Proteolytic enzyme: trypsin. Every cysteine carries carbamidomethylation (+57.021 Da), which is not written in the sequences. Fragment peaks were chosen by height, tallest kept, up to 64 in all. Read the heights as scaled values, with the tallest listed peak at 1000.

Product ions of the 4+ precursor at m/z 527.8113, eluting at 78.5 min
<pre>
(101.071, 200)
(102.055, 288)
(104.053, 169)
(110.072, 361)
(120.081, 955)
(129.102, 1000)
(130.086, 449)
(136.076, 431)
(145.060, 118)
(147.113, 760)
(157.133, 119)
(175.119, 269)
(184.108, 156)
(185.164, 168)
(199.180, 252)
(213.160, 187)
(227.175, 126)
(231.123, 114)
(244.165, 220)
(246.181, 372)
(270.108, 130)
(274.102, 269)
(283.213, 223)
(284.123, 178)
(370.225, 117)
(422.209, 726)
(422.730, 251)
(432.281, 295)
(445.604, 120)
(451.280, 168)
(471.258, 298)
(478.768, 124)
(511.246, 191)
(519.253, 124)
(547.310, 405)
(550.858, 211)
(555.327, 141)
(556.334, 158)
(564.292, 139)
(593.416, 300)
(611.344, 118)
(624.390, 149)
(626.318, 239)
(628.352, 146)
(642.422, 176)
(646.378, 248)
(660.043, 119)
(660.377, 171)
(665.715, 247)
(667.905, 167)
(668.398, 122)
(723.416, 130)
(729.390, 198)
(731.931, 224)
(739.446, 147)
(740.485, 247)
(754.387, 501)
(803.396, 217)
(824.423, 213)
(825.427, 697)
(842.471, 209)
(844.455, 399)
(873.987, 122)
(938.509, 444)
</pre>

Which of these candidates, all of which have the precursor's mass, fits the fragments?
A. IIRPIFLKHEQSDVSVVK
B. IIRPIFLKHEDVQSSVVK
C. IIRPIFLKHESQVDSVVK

C
Series b and y, matched ions: 11 for A, 9 for B and 14 for C.

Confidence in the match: firm, 99%
Assigned peaks:
101.071  imm. Q
102.055  imm. E
110.072  imm. H
120.081  imm. F
129.102  y1-18
130.086  y1-17
147.113  y1
199.180  a2
227.175  b2
246.181  y2
422.730  y8-17^2+
432.281  y4
445.604  b11^3+
547.310  y5
550.858  b9-18^2+
564.292  y10^2+
593.416  b5
624.390  b10^2+
646.378  y6
665.715  y17^3+
667.905  b11^2+
723.416  b12-17^2+
731.931  b12^2+
740.485  b6
844.455  y8-17
873.987  b15-17^2+